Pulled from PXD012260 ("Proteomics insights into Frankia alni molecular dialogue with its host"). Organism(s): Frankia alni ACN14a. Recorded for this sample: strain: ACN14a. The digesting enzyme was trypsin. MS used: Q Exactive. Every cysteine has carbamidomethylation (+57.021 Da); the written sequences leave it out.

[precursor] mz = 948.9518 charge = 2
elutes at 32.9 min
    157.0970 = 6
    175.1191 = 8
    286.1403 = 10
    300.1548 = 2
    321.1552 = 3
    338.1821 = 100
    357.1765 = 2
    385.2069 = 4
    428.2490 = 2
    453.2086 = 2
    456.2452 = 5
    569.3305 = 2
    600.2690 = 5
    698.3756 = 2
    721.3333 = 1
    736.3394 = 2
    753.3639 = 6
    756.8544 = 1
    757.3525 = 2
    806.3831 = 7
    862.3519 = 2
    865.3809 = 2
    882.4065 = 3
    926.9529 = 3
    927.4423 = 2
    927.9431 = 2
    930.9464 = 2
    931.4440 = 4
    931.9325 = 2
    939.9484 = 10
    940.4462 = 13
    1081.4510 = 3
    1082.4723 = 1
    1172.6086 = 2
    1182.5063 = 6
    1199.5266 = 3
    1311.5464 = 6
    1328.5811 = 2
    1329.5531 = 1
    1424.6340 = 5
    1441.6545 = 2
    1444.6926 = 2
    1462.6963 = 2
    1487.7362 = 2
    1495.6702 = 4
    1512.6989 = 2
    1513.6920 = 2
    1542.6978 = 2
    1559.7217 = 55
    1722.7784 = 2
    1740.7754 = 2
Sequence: GVEVALETSEEGSRDYR - 0.99
Theoretical neutral mass: 1895.8861 Da; Mass error: +1.6 ppm; Share of listed intensity explained: 91%; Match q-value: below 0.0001; Measured neutral mass: 1895.889 Da; Residues the ladder does not order: G1-V2, T8-E10, G12-R14
Ions assigned: 157.0970 b2, 175.1191 y1, 286.1403 b3, 300.1548 int EVA, 321.1552 y2-NH3, 338.1821 y2, 385.2069 b4, 428.2490 a5, 453.2086 y3, 456.2452 b5, 569.3305 b6, 600.2690 y10++, 698.3756 b7, 721.3333 y12++, 736.3394 y6-NH3, 753.3639 y6, 756.8544 y13++, 757.3525 y13++ isotope, 806.3831 y14++, 865.3809 y7-NH3, 882.4065 y7, 939.9484 parent-H2O++, 940.4462 parent-NH3++, 1081.4510 y9-NH3, 1182.5063 y10-NH3, 1199.5266 y10, 1311.5464 y11-NH3, 1328.5811 y11, 1424.6340 y12-NH3, 1441.6545 y12, 1444.6926 b14, 1495.6702 y13-NH3, 1512.6989 y13, 1513.6920 y13 isotope, 1542.6978 b15-NH3, 1559.7217 b15, 1722.7784 b16